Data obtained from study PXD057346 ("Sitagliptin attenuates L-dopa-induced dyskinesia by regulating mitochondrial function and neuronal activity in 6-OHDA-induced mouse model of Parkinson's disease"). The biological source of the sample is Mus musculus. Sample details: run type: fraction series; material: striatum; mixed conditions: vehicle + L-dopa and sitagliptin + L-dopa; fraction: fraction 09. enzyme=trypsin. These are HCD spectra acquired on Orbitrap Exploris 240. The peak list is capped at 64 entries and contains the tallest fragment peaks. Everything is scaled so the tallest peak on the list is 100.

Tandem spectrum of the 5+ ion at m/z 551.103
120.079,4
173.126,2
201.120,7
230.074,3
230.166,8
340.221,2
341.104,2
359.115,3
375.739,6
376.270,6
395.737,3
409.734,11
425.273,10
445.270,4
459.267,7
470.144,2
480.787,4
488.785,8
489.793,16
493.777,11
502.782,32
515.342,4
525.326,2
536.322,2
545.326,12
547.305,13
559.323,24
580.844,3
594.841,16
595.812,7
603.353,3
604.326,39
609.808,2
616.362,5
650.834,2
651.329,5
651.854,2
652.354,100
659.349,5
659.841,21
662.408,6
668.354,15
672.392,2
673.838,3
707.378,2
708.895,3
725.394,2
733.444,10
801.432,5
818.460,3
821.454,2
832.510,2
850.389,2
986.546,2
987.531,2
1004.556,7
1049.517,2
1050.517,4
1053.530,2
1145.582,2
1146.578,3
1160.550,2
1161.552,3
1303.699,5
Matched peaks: y1 (376.270), y3^2+ (340.221), y4^2+ (375.739), y5^2+ (425.273), y6^2+ (489.793), y7^2+ (547.305), y8^2+ (604.326), y9^2+ (668.354), b5 (818.460), b5^2+ (409.734), b6^2+ (459.267), b7 (1004.556), b7^2+ (502.782), b8^2+ (559.323), b9^2+ (594.841), b10 (1303.699), b10^2+ (652.354), b11^2+ (708.895), y2-17 (515.342), y3-17 (662.408), y4-17 (733.444), y5-17 (832.510), y6-18^2+ (480.787), y8-17^2+ (595.812), y9-18^2+ (659.349), y9-17^2+ (659.841), b3-17 (525.326), b4-17 (672.392), b5-17 (801.432), b7-18 (986.546), b7-17 (987.531), b7-18^2+ (493.777), int(SL-28) (173.126), int(SL) (201.120), int(ND) (230.074), int(NDE-18) (341.104), int(NDE) (359.115), imm F (120.079), whole tag (230.166)
Candidate: (tmt)-GRVFEVSLADLQNDEVAFRK(tmt) (prob. 0.99)
PTMs: a TMT 6/10/11-plex tag on the N-terminus and a TMT 6/10/11-plex tag on K20
Formula: C117[13C]8H201N31[15N]2O36
Cleavages seen: 14 of 19
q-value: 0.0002
Residues the ladder does not order: G1-E5, F18-R19